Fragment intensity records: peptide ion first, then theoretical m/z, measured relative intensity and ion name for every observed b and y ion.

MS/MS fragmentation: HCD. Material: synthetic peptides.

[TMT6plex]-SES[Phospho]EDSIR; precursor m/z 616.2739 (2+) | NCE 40
(175.119 979) (y1)
(288.203 100) (y2)
(317.202 190) (b1)
(375.235 999) (y3)
(446.245 120) (b2)
(490.262 180) (y4)
(619.305 90) (y5)

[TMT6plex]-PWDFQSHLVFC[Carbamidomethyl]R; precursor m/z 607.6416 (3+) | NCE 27
(175.119 80) (y1)
(335.150 40) (y2)
(416.218 410) (y6++)
(459.734 290) (y7++)
(482.218 380) (y3)
(523.764 50) (y8++)
(564.277 929) (b7++)
(581.286 999) (y4)
(597.298 989) (y9++)
(620.819 659) (b8++)
(628.329 929) (b3)
(670.353 280) (b9++)
(694.370 669) (y5)
(743.888 110) (b10++)
(747.851 20) (y11++)
(775.398 180) (b4)
(823.903 30) (b11++)
(831.429 160) (y6)
(903.456 160) (b5)
(918.461 190) (y7)
(990.488 250) (b6)
(1046.520 30) (y8)

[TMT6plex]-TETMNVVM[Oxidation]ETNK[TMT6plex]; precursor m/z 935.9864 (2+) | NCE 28
(331.218 333) (b1)
(376.276 500) (y1)
(460.260 500) (b2)
(490.319 333) (y2)
(561.308 333) (b3)
(591.366 500) (y3)
(692.349 500) (b4)
(720.409 333) (y4)
(806.392 500) (b5)
(867.444 333) (y5)
(905.460 999) (b6)
(966.513 333) (y6)
(1004.528 500) (b7)

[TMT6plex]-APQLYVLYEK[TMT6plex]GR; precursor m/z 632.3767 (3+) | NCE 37
(175.119 140) (y1)
(232.140 60) (y2)
(295.203 230) (y3++)
(301.207 879) (b1)
(359.724 40) (y4++)
(398.260 20) (b2)
(441.256 120) (y5++)
(497.798 50) (y6++)
(526.319 440) (b3)
(547.332 120) (y7++)
(589.398 100) (y3)
(628.864 140) (y8++)
(639.403 699) (b4)
(685.406 180) (y9++)
(718.441 90) (y4)
(749.435 100) (y10++)
(797.961 999) (y11++)
(802.466 380) (b5)
(861.006 100) (b11++)
(881.504 260) (y5)
(901.534 230) (b6)
(994.588 270) (y6)
(1014.619 60) (b7)
(1093.657 160) (y7)
(1256.720 200) (y8)
(1369.804 80) (y9)

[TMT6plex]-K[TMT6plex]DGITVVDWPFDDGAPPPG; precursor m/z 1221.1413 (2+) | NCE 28
(173.092 50) (y2)
(270.145 160) (y3)
(367.198 999) (y4)
(587.428 10) (b1)
(702.455 50) (b2)
(736.929 30) (b9++)
(872.561 10) (b4)
(916.503 40) (b12++)
(969.431 20) (y10)
(974.017 60) (b13++)
(1002.528 40) (b14++)
(1038.046 200) (b15++)
(1072.677 20) (b6)
(1086.573 60) (b16++)
(1155.510 30) (y11)
(1171.745 30) (b7)
(1286.772 120) (b8)
(1472.851 40) (b9)

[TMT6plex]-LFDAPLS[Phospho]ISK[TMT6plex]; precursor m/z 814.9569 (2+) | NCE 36
(343.254 390) (b1)
(376.276 250) (y1)
(463.308 220) (y2)
(490.323 130) (b2)
(576.392 100) (y3)
(605.350 999) (b3)
(676.387 280) (b4)
(773.440 50) (b5)
(886.524 40) (b6)

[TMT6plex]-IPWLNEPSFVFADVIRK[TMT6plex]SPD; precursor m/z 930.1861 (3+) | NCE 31
(343.254 999) (b1)
(522.324 185) (y7++)
(739.470 37) (b4)
(904.001 259) (y14++)
(982.556 74) (b6)
(1025.544 111) (y16++)
(1082.086 74) (y17++)
(1223.652 740) (y19++)

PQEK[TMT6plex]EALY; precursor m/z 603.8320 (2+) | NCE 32
(182.081 210) (y1)
(226.119 709) (b2)
(295.165 140) (y2)
(355.161 230) (b3)
(356.713 699) (b4++)
(421.234 789) (b5++)
(456.753 999) (b6++)
(513.295 190) (b7++)
(712.419 180) (b4)
(841.462 180) (b5)
(852.503 240) (y5)
(912.499 220) (b6)
(981.545 609) (y6)
(1109.604 280) (y7)

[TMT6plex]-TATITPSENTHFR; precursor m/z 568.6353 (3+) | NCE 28
(175.119 40) (y1)
(280.651 20) (y4++)
(322.187 70) (y2)
(402.193 20) (y6++)
(402.255 40) (b2)
(445.709 30) (y7++)
(459.246 60) (y3)
(494.236 999) (y8++)
(503.303 430) (b3)
(544.760 180) (y9++)
(560.294 80) (y4)
(616.387 709) (b4)
(674.337 130) (y5)
(691.859 40) (b11++)
(717.434 599) (b5)
(765.393 20) (b12++)
(803.379 100) (y6)
(890.411 190) (y7)
(987.464 679) (y8)
(1088.512 50) (y9)

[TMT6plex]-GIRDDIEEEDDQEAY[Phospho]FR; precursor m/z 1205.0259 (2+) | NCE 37
(175.119 849) (y1)
(287.192 150) (b1)
(322.187 220) (y2)
(400.276 180) (b2)
(556.377 260) (b3)
(565.217 150) (y3)
(636.254 470) (y4)
(671.404 529) (b4)
(701.338 150) (b10++)
(758.852 260) (b11++)
(786.431 999) (b5)
(822.881 110) (b12++)
(887.402 150) (b13++)
(1008.382 529) (y7)
(1028.557 270) (b7)
(1286.643 120) (b9)
(1401.670 420) (b10)
(1516.696 300) (b11)
(1738.648 100) (y13)

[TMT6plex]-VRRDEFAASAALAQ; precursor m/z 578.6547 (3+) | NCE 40
(147.076 869) (y1)
(218.114 380) (y2)
(321.224 40) (b3++)
(329.239 10) (b1)
(378.738 110) (b4++)
(443.259 90) (b5++)
(485.340 40) (b2)
(516.793 40) (b6++)
(552.312 100) (b7++)
(587.830 120) (b8++)
(631.341 470) (y7)
(641.441 10) (b3)
(666.865 999) (b10++)
(702.378 909) (y8)
(756.468 20) (b4)
(758.925 150) (b12++)
(794.444 20) (b13++)
(1332.722 10) (b10)

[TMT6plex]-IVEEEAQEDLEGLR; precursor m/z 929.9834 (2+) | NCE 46
(175.119 939) (y1)
(288.203 90) (y2)
(343.254 999) (b1)
(345.224 639) (y3)
(442.323 410) (b2)
(474.267 90) (y4)
(571.365 390) (b3)
(587.351 579) (y5)
(700.408 340) (b4)
(702.378 90) (y6)
(829.450 340) (b5)
(831.421 20) (y7)
(900.488 110) (b6)
(959.479 10) (y8)
(1028.546 30) (b7)
(1030.516 50) (y9)
(1159.559 20) (y10)
(1272.616 30) (b9)
(1288.602 20) (y11)
(1516.713 20) (y13)

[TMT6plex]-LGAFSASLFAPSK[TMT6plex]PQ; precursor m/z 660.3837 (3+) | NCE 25
(147.076 50) (y1)
(244.129 370) (y2)
(393.240 490) (y5++)
(428.758 160) (y6++)
(471.313 20) (b3)
(502.292 10) (y7++)
(601.387 30) (y3)
(618.381 40) (b4)
(688.419 50) (y4)
(705.413 20) (b5)
(776.450 50) (b6)
(785.472 999) (y5)
(856.509 190) (y6)
(863.482 170) (b7)
(868.511 450) (b13++)
(976.567 290) (b8)
(1003.577 120) (y7)
(1123.635 90) (b9)
(1194.672 130) (b10)